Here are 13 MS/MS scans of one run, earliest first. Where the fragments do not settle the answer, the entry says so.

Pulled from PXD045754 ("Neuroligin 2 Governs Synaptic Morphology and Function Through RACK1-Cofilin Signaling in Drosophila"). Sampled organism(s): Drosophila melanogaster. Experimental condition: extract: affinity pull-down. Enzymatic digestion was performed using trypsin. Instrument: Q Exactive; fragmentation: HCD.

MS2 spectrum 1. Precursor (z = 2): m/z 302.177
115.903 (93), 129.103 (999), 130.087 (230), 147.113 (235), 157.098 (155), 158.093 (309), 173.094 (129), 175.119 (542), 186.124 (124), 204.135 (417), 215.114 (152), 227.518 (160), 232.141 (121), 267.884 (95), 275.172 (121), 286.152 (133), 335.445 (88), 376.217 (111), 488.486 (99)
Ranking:
1. GVATAGK (probable)
Peak annotations: 147.113 = y1 | 204.135 = y2 | 275.172 = y3 | 376.217 = y4 | 157.098 = b2 | 130.087 = y1-17 | 186.124 = y2-18 | 129.103 = a2 | 173.094 = internal-AT

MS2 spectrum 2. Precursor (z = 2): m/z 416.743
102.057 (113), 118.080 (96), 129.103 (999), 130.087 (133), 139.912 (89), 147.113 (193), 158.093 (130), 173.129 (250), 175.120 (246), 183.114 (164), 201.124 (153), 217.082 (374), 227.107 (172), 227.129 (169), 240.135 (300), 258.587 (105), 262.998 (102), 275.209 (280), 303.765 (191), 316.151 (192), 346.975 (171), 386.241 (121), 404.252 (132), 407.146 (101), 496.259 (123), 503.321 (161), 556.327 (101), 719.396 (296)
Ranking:
1. ISEVEKK (probable)
Peak annotations: 147.113 = y1 | 275.209 = y2 | 404.252 = y3 | 503.321 = y4 | 719.396 = y6 | 201.124 = b2 | 129.103 = y1-18 | 130.087 = y1-17 | 386.241 = y3-18 | 183.114 = b2-18 | 173.129 = a2 | 316.151 = internal-SEV | 102.057 = imm. E

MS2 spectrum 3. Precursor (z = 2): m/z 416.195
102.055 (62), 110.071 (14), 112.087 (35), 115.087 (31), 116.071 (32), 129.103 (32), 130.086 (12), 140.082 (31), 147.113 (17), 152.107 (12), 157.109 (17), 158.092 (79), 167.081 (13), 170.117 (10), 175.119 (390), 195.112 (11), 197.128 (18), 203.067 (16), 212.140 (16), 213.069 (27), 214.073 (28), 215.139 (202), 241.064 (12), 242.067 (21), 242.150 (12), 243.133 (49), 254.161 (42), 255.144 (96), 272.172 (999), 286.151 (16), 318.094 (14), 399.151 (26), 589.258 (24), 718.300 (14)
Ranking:
1. LESDDPR (uncertain)
2. EIDSDPR (outside chance)
The fragments do not clearly separate these candidates.
Peak annotations, taking the likeliest candidate: 175.119 = y1 | 272.172 = y2 | 589.258 = y5 | 718.300 = y6 | 243.133 = b2 | 157.109 = y1-18 | 158.092 = y1-17 | 254.161 = y2-18 | 255.144 = y2-17 | 215.139 = a2 | 203.067 = internal-SD | 318.094 = internal-SDD | 102.055 = imm. E | 112.087 = imm. R-17

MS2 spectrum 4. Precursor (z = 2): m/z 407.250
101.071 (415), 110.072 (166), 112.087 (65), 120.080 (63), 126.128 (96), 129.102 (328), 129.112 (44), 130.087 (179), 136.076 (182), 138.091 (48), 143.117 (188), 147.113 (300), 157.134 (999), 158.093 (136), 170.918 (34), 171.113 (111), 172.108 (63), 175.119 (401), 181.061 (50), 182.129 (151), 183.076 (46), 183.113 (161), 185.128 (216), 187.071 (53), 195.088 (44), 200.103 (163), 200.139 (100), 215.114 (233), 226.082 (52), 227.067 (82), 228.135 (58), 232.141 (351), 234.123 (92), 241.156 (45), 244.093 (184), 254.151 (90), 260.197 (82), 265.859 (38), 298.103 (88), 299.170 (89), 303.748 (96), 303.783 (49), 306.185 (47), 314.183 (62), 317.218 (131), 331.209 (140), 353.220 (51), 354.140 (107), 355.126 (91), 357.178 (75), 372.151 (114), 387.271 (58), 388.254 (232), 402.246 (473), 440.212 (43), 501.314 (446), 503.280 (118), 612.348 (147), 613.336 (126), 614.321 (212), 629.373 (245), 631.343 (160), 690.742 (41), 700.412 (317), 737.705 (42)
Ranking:
1. LGQLVAGR (favoured)
Peak annotations: 175.119 = y1 | 232.141 = y2 | 402.246 = y4 | 700.412 = y7 | 171.113 = b2 | 299.170 = b3 | 158.093 = y1-17 | 215.114 = y2-17 | 143.117 = a2 | 228.135 = internal-VAG | 101.071 = imm. Q | 112.087 = imm. R-17

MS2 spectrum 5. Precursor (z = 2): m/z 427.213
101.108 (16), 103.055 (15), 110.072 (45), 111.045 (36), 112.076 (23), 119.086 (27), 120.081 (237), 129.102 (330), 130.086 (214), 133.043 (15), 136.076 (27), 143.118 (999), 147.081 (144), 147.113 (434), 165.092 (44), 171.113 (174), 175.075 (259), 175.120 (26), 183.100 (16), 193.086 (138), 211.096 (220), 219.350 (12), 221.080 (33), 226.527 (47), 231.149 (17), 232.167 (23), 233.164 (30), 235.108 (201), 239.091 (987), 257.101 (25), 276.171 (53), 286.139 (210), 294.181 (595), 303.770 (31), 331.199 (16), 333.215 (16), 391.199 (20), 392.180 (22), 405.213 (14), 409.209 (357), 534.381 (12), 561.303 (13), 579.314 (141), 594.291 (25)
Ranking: unknown

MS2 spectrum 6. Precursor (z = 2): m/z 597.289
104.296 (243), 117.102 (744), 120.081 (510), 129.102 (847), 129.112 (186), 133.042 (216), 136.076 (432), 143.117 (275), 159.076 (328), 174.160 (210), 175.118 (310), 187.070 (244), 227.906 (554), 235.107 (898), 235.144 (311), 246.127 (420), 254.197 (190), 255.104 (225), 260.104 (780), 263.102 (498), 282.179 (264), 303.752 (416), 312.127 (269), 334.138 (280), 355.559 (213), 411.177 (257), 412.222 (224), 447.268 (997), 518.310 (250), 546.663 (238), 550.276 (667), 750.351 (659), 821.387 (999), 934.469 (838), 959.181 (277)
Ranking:
1. VC[Carbamidomethyl]LAAEGFGNR (probable)
Peak annotations: 175.118 = y1 | 550.276 = y5 | 750.351 = y7 | 821.387 = y8 | 934.469 = y9 | 260.104 = b2 | 334.138 = internal-EGF | 120.081 = imm. F | 129.112 = imm. R | 133.042 = imm. C(cam)

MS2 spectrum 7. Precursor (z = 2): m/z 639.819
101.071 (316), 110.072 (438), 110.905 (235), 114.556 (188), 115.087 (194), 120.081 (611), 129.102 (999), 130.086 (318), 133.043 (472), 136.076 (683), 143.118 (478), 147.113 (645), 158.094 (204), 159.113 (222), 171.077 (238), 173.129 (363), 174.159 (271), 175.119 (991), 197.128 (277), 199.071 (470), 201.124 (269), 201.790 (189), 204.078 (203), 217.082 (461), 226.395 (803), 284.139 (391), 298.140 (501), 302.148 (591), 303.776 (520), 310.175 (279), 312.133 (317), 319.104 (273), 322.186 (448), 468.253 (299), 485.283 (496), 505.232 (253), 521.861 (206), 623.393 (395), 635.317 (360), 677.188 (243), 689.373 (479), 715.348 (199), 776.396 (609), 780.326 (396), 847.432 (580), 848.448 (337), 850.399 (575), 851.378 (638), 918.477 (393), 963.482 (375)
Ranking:
1. DTVLSQSPEFR (probable)
Peak annotations: 175.119 = y1 | 322.186 = y2 | 635.317 = y5 | 850.399 = y7 | 963.482 = y8 | 217.082 = b2 | 158.094 = y1-17 | 199.071 = b2-18 | 298.140 = b3-18 | 101.071 = imm. Q | 120.081 = imm. F

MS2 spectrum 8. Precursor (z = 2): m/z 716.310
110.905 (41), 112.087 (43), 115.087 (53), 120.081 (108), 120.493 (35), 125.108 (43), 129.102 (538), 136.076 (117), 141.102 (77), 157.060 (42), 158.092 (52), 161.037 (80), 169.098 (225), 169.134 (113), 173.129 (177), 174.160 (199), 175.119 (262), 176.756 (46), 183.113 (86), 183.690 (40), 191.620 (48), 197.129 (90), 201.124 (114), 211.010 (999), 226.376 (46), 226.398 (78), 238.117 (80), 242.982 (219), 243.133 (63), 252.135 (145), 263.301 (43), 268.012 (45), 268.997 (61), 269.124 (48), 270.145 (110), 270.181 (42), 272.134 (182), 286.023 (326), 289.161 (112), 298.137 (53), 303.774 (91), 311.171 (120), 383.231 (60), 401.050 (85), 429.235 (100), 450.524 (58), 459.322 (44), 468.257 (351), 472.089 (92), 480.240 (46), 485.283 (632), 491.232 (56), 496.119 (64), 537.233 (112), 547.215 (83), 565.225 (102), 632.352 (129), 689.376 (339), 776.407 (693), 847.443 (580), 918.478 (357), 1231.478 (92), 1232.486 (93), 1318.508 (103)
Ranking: no reliable match

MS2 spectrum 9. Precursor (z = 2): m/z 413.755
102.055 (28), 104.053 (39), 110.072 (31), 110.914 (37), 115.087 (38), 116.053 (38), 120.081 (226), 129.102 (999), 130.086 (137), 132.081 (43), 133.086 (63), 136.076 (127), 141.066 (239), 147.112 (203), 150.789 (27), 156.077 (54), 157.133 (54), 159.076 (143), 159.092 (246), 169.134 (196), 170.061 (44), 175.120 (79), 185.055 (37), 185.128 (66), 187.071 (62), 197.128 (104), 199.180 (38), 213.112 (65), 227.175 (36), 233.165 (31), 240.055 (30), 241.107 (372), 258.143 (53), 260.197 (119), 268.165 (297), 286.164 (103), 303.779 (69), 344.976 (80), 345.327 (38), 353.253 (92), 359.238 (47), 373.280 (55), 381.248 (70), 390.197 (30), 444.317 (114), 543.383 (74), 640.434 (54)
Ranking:
1. ADPVAILK (probable)
Peak annotations: 147.112 = y1 | 260.197 = y2 | 373.280 = y3 | 444.317 = y4 | 543.383 = y5 | 640.434 = y6 | 187.071 = b2 | 129.102 = y1-18 | 130.086 = y1-17 | 159.076 = a2

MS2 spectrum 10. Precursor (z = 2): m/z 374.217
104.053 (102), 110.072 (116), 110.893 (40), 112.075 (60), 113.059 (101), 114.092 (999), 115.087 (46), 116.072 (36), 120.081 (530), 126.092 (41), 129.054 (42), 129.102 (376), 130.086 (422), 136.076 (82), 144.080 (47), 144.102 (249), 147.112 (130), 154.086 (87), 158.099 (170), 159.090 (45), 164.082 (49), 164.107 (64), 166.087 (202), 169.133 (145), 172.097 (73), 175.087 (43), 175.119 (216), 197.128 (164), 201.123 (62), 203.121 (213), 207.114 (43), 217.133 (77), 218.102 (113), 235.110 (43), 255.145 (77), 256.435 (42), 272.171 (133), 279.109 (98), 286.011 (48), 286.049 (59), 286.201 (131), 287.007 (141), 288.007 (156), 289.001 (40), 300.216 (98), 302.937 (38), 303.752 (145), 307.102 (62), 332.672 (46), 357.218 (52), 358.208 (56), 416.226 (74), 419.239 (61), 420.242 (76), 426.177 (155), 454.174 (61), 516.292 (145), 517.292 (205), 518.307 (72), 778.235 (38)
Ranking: no peptide assigned

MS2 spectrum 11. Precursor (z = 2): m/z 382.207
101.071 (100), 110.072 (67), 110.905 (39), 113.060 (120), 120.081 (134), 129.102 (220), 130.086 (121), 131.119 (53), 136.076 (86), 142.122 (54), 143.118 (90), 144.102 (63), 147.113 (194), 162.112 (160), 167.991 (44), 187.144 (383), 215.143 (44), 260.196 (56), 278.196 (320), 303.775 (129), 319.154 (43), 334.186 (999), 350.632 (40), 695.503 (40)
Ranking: unidentified

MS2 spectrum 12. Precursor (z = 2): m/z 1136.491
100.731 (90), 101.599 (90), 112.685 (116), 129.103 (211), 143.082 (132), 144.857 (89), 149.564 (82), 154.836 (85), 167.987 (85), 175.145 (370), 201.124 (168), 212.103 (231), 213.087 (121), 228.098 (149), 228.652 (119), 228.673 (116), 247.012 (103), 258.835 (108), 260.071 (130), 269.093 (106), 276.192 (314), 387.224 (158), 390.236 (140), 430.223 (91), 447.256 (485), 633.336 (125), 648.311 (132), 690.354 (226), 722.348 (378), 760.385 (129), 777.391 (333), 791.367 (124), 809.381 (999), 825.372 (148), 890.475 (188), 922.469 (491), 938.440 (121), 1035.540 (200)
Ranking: none found

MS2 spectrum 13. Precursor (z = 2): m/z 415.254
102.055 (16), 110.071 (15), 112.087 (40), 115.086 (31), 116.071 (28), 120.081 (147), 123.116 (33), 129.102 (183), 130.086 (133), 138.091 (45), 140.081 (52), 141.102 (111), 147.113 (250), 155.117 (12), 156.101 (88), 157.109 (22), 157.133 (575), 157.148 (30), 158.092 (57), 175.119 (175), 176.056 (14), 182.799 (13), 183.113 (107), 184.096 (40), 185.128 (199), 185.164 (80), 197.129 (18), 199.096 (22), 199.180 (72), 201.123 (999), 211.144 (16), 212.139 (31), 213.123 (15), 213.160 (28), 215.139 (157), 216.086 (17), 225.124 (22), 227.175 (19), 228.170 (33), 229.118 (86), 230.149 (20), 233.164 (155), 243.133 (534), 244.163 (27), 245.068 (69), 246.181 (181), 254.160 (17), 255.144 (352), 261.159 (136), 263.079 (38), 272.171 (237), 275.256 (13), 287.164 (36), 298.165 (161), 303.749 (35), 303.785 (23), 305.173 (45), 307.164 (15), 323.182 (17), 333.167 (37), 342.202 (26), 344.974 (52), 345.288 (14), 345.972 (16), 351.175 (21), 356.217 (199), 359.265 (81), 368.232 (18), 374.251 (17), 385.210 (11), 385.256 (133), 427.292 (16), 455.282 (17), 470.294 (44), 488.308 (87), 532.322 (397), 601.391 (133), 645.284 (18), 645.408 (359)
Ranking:
1. DLLELVK (probable)
Peak annotations: 147.113 = y1 | 246.181 = y2 | 359.265 = y3 | 488.308 = y4 | 601.391 = y5 | 229.118 = b2 | 342.202 = b3 | 129.102 = y1-18 | 130.086 = y1-17 | 228.170 = y2-18 | 470.294 = y4-18 | 201.123 = a2 | 356.217 = internal-LLE | 455.282 = internal-LELV | 102.055 = imm. E